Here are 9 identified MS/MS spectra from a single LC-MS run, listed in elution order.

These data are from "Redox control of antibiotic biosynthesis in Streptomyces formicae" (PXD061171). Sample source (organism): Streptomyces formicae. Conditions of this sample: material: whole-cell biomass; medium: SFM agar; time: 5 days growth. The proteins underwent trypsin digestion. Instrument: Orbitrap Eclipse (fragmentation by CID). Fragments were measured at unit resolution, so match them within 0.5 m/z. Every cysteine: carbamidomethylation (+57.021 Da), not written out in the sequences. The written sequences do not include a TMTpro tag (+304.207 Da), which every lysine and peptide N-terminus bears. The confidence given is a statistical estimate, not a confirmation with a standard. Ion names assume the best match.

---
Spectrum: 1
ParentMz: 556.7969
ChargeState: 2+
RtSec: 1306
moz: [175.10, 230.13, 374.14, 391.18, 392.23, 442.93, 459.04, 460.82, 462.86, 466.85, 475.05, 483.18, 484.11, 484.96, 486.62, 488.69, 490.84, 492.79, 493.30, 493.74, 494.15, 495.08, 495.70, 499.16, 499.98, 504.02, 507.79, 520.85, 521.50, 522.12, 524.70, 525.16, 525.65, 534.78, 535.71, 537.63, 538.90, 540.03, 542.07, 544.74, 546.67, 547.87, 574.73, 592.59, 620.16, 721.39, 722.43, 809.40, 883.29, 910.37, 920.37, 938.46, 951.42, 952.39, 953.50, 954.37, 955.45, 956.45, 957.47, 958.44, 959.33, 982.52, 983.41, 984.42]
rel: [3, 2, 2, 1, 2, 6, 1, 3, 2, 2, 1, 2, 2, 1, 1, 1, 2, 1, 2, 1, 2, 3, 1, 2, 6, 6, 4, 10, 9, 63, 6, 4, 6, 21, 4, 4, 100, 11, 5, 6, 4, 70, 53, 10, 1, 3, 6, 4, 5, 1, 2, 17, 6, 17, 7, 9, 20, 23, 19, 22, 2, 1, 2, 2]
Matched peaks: y(1) 175.10; y(6) 721.39; b(4) 722.43; b(5) 809.40; b(6) 938.46; y(3)-17 374.14; b(6)-18 920.37; p-18(2+) 547.87
Proposed sequence: STTQSER (fairly confident, 90%)
Protein: Ribosome maturation factor RimP (rimP, A0ABY3WGB2)
Observed mass: 1111.579 Da

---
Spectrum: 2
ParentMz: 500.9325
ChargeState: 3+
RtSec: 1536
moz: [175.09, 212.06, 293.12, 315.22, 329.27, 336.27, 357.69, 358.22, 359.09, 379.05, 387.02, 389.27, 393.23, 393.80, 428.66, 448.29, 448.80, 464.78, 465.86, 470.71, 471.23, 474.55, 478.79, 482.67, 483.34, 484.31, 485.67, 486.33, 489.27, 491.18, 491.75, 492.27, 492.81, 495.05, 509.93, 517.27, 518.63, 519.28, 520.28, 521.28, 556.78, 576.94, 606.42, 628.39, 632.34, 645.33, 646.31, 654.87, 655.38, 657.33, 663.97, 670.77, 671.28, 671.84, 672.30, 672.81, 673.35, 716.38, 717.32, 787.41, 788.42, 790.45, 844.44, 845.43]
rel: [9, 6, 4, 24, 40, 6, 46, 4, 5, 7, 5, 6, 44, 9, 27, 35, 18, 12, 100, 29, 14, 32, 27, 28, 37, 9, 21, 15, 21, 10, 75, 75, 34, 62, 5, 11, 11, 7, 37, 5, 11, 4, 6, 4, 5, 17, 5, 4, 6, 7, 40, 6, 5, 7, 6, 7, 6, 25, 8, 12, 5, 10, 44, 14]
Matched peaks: y(1) 175.09; y(3) 389.27; y(4) 517.27; y(5) 645.33; y(6) 716.38; y(7) 787.41; y(8) 844.44; y(9)(2+) 491.18; b(4) 657.33; b(4)(2+) 329.27; b(5)(2+) 357.69; b(6)(2+) 393.23; b(7)(2+) 428.66; b(9)(2+) 556.78; b(10)(2+) 606.42; b(11)(2+) 663.97; y(5)-17 628.39; a(3) 492.27; p-18(3+) 495.05; y(5) iso1 646.31; y(6) iso1 717.32; y(7) iso1 788.42; y(8) iso1 845.43
Proposed sequence: SAGHGAAQQVDR (confident, 99%)
Protein: Lipoprotein (KY5_1835c, A0A291Q5U3)
Observed mass: 1499.776 Da

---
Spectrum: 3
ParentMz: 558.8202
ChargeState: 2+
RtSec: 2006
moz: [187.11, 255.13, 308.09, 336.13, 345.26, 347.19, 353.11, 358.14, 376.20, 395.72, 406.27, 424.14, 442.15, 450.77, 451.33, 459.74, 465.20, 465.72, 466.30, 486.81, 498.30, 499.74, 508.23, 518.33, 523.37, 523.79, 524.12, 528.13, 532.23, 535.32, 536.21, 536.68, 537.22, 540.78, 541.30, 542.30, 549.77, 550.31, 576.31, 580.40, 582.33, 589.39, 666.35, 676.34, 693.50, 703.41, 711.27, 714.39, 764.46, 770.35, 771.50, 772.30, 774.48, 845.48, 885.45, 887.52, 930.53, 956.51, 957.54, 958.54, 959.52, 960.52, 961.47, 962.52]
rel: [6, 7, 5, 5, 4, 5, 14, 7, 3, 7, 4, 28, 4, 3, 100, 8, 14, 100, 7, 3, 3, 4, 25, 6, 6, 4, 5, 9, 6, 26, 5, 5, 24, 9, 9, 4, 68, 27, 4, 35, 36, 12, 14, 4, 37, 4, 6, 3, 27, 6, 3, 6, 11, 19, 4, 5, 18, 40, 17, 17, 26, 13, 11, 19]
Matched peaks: y(6) 582.33; y(7) 711.27; b(1) 406.27; b(2) 535.32; b(4) 703.41; b(5) 774.48; b(6) 845.48; y(2)-17 255.13; p-18(2+) 549.77; b(2) iso1 536.21
Proposed sequence: TEPAAAPR (confident, 99%)
Protein: histidine kinase (KY5_8075c, A0A291QNJ8)
Observed mass: 1115.626 Da

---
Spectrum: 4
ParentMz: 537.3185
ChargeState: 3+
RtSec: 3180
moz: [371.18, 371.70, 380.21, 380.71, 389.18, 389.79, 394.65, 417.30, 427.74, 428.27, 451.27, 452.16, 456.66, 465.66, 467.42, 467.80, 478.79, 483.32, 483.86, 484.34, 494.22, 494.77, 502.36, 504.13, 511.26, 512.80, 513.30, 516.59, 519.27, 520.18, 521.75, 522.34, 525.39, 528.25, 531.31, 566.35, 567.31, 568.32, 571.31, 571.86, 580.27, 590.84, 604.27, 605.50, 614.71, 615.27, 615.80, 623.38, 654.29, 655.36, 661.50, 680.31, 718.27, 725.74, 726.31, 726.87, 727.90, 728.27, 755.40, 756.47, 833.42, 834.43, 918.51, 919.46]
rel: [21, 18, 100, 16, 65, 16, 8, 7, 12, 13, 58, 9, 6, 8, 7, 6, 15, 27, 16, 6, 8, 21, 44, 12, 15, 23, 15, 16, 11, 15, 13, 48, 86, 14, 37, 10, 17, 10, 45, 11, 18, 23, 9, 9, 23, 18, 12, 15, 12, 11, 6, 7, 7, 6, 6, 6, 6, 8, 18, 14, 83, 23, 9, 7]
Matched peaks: y(1) 451.27; y(2) 522.34; y(3) 623.38; y(4) 680.31; y(5)(2+) 389.18; b(2) 519.27; b(4) 718.27; b(5) 833.42; b(5)(2+) 417.30; b(6)(2+) 465.66; b(7)(2+) 494.22; b(9)(2+) 580.27; b(9)-18(2+) 571.31; p-18(3+) 531.31; y(1) iso1 452.16; b(5) iso1 834.43
Proposed sequence: LTQADPGTAK (confident, 99%)
Protein: 3'-to-5' exoribonuclease RNase R (KY5_2355c, A0A291Q7A2)
Observed mass: 1608.934 Da

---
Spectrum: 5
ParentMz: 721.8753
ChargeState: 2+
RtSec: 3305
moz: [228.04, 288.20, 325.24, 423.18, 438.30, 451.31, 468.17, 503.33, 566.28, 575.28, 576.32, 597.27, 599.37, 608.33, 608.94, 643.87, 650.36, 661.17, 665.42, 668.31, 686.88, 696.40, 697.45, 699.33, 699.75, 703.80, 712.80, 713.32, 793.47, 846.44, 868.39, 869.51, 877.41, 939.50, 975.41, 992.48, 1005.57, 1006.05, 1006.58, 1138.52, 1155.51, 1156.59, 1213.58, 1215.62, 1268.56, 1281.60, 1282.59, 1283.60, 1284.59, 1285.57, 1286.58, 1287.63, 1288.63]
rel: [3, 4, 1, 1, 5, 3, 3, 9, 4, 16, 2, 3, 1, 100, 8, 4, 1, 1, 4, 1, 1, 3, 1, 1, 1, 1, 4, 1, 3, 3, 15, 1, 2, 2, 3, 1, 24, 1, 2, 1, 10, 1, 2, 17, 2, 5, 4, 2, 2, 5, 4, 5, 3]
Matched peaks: y(2) 288.20; y(5) 575.28; y(8) 846.44; y(9) 975.41; b(1) 468.17; b(2) 597.27; b(3) 696.40; b(5) 868.39; b(8) 1155.51; b(9) 1268.56; p-18(2+) 712.80; y(5) iso1 576.32; b(3) iso1 697.45; b(5) iso1 869.51; b(8) iso1 1156.59
Proposed sequence: YEVGDASELR (confident, 99%)
Protein: Methyltransferase (KY5_0115, A0A291Q0T4)
Observed mass: 1441.736 Da

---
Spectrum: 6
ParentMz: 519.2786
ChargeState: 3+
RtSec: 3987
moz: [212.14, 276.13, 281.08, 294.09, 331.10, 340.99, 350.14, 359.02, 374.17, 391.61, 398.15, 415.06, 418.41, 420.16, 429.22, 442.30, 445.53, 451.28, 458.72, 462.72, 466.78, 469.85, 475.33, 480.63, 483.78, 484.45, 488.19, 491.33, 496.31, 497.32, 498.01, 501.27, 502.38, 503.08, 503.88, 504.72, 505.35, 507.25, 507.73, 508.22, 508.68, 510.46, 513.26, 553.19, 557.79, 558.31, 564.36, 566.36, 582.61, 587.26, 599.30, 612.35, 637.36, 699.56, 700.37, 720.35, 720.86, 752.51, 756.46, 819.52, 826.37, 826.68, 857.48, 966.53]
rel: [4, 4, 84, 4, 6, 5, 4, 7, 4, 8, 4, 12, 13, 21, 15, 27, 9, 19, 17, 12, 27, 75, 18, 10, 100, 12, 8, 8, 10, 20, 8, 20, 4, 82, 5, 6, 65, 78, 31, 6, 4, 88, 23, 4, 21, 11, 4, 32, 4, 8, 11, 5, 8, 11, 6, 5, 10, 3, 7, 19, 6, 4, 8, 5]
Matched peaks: y(4) 442.30; y(5) 513.26; y(7) 756.46; b(3) 612.35; b(8)(2+) 557.79; y(5)-17 496.31; b(6)-18(2+) or y(8)-18(2+) 420.16; y(8)(2+) or b(6)(2+) 429.22; y(6) or b(4) 699.56; y(8) or b(6) 857.48
Proposed sequence: SGYSTGWAPGLR (fairly confident, 90%)
Protein: Sulfotransferase (KY5_0676, A0A291Q2K0)
Observed mass: 1554.814 Da

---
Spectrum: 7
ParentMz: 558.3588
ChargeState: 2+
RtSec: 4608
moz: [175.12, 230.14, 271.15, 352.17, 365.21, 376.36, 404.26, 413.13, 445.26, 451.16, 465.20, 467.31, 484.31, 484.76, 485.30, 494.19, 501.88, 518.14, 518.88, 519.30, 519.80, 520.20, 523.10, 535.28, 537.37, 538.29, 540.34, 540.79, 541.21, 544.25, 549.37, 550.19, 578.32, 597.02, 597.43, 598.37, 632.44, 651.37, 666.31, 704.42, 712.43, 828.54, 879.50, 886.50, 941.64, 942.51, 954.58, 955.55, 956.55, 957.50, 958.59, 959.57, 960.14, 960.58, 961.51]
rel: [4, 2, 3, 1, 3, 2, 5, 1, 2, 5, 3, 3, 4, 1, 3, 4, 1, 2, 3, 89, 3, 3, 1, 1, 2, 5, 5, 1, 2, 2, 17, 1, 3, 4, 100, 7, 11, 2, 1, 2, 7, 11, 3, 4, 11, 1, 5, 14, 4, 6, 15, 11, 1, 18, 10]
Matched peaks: y(1) 175.12; y(4) 484.31; y(5) 597.43; y(6) 712.43; b(1) 404.26; b(2) 519.30; b(3) 632.44; b(5) 828.54; b(6) 941.64; y(2)-17 271.15; y(4)-17 467.31; a(1) 376.36; p-18(2+) 549.37; y(5) iso1 598.37; b(6) iso1 942.51
Proposed sequence: VDIPVLR (confident, 99%)
Observed mass: 1114.703 Da

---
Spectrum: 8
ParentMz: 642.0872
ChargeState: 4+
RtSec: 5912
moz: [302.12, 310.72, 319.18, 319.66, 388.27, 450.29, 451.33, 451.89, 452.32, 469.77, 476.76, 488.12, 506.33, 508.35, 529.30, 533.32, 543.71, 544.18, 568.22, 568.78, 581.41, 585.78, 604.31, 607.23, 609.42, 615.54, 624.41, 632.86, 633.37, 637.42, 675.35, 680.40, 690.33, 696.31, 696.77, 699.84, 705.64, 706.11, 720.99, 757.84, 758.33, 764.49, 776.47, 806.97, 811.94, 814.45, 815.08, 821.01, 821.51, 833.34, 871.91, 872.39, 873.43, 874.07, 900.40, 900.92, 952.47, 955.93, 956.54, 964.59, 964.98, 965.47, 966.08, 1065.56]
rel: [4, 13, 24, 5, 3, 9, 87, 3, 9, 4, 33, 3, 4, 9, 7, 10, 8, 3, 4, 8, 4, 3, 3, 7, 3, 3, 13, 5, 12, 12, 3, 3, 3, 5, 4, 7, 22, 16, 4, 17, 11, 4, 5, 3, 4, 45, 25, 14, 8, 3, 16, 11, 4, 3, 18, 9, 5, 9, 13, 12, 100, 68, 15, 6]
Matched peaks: y(1) 451.33; y(2) 637.42; y(2)(2+) 319.18; b(6)(2+) 508.35; b(10)(2+) 757.84; b(11)(2+) 814.45; b(12)(2+) 871.91; b(13)(2+) 900.40; b(14)(2+) 964.98; b(14)-18(2+) 955.93
Proposed sequence: SFFTDLAHQYIDGEWK (fairly confident, 90%)
Protein: Aldehyde dehydrogenase (KY5_4437, A0A291QDC7)
Observed mass: 2564.320 Da

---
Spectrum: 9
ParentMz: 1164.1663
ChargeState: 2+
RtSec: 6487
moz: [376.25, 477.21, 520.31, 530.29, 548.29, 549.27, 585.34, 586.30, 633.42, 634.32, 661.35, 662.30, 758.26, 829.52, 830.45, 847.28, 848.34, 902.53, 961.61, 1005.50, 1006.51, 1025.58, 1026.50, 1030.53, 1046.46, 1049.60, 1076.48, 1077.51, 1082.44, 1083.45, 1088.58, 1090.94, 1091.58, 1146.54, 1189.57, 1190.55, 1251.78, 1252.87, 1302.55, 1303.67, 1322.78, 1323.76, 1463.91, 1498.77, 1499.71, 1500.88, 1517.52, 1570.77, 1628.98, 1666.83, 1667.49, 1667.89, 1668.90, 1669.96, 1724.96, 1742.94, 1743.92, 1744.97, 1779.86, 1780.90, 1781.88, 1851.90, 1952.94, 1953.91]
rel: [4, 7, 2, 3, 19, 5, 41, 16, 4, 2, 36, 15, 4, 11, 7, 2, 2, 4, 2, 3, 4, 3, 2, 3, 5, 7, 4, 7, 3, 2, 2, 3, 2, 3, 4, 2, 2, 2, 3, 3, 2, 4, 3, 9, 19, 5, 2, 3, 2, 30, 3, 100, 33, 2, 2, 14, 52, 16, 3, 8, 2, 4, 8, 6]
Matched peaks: y(5) 585.34; y(7) 847.28; y(9) 1005.50; y(10) 1076.48; y(11) 1189.57; y(12) 1302.55; y(14) 1498.77; y(16) 1666.83; y(17) 1779.86; b(1) 376.25; b(2) 477.21; b(3) 548.29; b(4) 661.35; b(6) 829.52; b(8) 1025.58; b(10) 1251.78; b(11) 1322.78; b(15) 1742.94; b(3)-18 530.29; b(15)-18 1724.96; a(3) 520.31; a(4) 633.42; b(3) iso1 549.27; y(5) iso1 586.30; b(4) iso1 662.30; b(8) iso1 1026.50; y(11) iso1 1190.55; b(10) iso1 1252.87
Proposed sequence: ATALPAPVLLASAFDPELAR (confident, 99%)
Protein: Beta-glucosidase (KY5_1020c, A0A291Q3E8)
Observed mass: 2326.318 Da